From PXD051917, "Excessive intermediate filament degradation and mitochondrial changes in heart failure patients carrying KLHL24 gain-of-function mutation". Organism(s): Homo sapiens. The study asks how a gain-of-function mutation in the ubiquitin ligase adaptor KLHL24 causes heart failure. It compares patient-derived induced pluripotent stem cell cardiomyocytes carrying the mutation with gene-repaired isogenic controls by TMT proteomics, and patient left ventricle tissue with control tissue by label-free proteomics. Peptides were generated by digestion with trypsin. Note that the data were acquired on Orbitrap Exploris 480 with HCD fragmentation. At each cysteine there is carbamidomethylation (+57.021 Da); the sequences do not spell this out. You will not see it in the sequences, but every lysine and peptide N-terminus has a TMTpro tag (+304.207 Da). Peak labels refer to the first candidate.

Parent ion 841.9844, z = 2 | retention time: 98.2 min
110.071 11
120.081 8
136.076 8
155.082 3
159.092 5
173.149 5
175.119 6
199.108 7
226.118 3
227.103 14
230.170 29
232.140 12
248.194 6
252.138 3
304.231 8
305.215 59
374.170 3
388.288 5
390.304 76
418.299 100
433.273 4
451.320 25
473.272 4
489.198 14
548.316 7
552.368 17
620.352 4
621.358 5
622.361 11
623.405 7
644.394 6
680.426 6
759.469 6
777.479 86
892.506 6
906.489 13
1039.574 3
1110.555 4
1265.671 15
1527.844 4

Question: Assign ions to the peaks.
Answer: 451.32 y1 +K; 552.37 y2 +T; 623.41 y3 +A; 680.43 y4 +G; 777.48 y5 +P; 892.51 y6 +D; 1039.57 y7 +F; 1265.67 y9 +PE; 418.30 b1 +I; 644.39 b3 +PE; 906.49 b5 +FD; 759.47 y5-H2O; 390.30 a1; 155.08 int(PG); 199.11 int(PE-CO); 226.12 int(PGA); 227.10 int(PE); 374.17 int(PEF); 489.20 int(PEFD); 120.08 F immonium; 305.22 cleaved tag

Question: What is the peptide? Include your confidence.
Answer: IPEFDPGATK
Match confidence: very high
Close rivals: -

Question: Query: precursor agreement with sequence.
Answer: Theory gives m/z 841.9841; the error is then +0.4 ppm.

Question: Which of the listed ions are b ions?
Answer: b1, b3 and b5.

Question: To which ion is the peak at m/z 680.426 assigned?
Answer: For m/z 680.426, the assignment is y4: the last 4 residues (GATK), charge 1+.